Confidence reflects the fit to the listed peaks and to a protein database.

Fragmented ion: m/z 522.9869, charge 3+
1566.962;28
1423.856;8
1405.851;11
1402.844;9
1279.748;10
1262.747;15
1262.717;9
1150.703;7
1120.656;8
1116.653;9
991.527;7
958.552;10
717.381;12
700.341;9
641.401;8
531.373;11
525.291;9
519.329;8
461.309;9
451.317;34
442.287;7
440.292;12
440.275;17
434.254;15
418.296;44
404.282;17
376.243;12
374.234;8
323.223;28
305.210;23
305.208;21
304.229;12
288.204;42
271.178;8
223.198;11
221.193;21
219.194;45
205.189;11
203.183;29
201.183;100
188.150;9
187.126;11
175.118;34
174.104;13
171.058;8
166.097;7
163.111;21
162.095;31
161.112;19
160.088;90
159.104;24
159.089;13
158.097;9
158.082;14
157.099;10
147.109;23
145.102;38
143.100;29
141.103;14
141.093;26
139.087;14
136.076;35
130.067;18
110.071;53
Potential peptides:
1) (+304.21)-LK(+304.21)NWEIR	very high
Modifications: an iTRAQ 8-plex tag on the N-terminus and an iTRAQ 8-plex tag on K2
Calculated mass: 1565.9503 Da
Precursor error: -7.3 ppm
Matched intensity: 19%
Cleavages seen: 5 of 6
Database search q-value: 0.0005
Species: Mus musculus
Neutral mass: 1565.939 Da
Order not fixed by the main ion series: N3-W4
What each peak is:
1566.962;28 (parent+)
1423.856;8 (unknown)
1405.851;11 (unknown)
1402.844;9 (unknown)
1279.748;10 (b5+)
1262.747;15 (b5-NH3+)
1262.717;9 (unknown)
1150.703;7 (b4+)
1120.656;8 (unknown)
1116.653;9 (unknown)
991.527;7 (unknown)
958.552;10 (unknown)
717.381;12 (y5+)
700.341;9 (y5-NH3+)
641.401;8 (unknown)
531.373;11 (unknown)
525.291;9 (unknown)
519.329;8 (unknown)
461.309;9 (unknown)
451.317;34 (unknown)
442.287;7 (unknown)
440.292;12 (unknown)
440.275;17 (unknown)
434.254;15 (unknown)
418.296;44 (b1+)
404.282;17 (unknown)
376.243;12 (unknown)
374.234;8 (unknown)
323.223;28 (unknown)
305.210;23 (intact tag)
305.208;21 (unknown)
304.229;12 (unknown)
288.204;42 (y2+)
271.178;8 (y2-NH3+)
223.198;11 (unknown)
221.193;21 (unknown)
219.194;45 (unknown)
205.189;11 (unknown)
203.183;29 (unknown)
201.183;100 (unknown)
188.150;9 (unknown)
187.126;11 (unknown)
175.118;34 (y1+)
174.104;13 (unknown)
171.058;8 (unknown)
166.097;7 (unknown)
163.111;21 (unknown)
162.095;31 (unknown)
161.112;19 (unknown)
160.088;90 (unknown)
159.104;24 (unknown)
159.089;13 (immonium W)
158.097;9 (unknown)
158.082;14 (unknown)
157.099;10 (unknown)
147.109;23 (unknown)
145.102;38 (unknown)
143.100;29 (unknown)
141.103;14 (unknown)
141.093;26 (unknown)
139.087;14 (unknown)
136.076;35 (unknown)
130.067;18 (unknown)
110.071;53 (unknown)

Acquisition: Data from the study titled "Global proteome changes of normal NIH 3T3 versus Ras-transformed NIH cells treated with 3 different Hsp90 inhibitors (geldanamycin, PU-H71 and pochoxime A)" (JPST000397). The sample originates from Mus musculus. Recorded for this sample: material: cultured fibroblast cells; time: 24 h treatment; medium: DMEM with 10% fetal bovine serum; mixed in run: normal NIH-3T3 and Ras-transformed NIH-3T3 cells treated with vehicle (DMSO), geldanamycin, PU-H71 or pochoxime A. Enzyme used for proteolysis: trypsin. The mass spectrometer was TripleTOF 5600.